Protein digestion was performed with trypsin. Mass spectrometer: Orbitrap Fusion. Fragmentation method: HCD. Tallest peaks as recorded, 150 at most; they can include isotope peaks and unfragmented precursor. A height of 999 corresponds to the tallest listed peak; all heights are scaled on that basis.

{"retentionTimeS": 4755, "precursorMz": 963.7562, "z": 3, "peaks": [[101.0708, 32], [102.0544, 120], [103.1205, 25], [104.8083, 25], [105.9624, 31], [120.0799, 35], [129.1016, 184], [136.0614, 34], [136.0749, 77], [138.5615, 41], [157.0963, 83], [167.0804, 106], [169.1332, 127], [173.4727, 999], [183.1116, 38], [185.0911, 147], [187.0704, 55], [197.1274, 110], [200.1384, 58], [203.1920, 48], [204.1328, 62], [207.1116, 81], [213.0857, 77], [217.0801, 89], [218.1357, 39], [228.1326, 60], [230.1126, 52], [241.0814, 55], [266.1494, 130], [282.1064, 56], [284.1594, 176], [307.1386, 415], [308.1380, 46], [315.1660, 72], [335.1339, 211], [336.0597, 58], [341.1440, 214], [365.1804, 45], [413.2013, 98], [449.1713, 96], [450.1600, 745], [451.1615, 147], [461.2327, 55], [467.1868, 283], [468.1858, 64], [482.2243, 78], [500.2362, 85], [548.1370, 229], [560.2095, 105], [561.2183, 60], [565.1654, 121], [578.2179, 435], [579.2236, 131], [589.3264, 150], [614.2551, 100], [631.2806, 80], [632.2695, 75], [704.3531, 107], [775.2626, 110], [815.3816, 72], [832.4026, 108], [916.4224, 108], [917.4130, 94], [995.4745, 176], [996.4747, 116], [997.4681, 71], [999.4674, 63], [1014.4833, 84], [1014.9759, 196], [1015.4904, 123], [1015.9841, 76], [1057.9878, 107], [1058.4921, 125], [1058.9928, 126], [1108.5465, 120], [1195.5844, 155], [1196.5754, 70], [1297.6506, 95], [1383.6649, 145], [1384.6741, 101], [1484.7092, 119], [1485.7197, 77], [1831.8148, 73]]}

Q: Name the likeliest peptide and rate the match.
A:
1) (-17.03)-QGS(+79.97)PDQVSPVSEMTSTSLYQDKQEGK [confident]

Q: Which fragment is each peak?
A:
  204.1328 y2
  461.2327 y4
  589.3264 y5
  704.3531 y6
  832.4026 y7
  995.4745 y8
  1108.5465 y9
  1195.5844 y10
  1383.6649 y12
  1484.7092 y13
  1831.8148 y16
  916.4224 y16^2
  1014.4833 y18^2
  1057.9878 y19^2
  336.0597 b3
  548.1370 b5
  775.2626 b7
  129.1016 y1-H2O
  315.1660 y3-H2O
  815.3816 y7-NH3
  335.1339 b4-H3PO4
  450.1600 b5-H3PO4
  578.2179 b6-H3PO4
  266.1494 internal-VSP-H2O
  284.1594 internal-VSP
  341.1440 internal-PDQ
  413.2013 internal-PVSE
  101.0708 imm Q
  102.0544 imm E
  136.0749 imm Y
  451.1615 b5-H3PO4+i
  579.2236 b6-H3PO4+i
  996.4747 y8+i
  1014.9759 y18^2+i
  1058.4921 y19^2+i
  1058.9928 y19^2+2i
  1384.6741 y12+i
  1485.7197 y13+i

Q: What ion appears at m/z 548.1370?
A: Ion: b5. m/z: 548.1370. Corresponds to the first 5 residues (QGSPD), charge 1+.

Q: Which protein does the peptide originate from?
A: Microtubule-associated protein 1B (MAP1B, P46821), residues 1436 to 1461.

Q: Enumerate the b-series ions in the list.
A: b3, b5 and b7.

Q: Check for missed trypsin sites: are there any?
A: 1, after K22.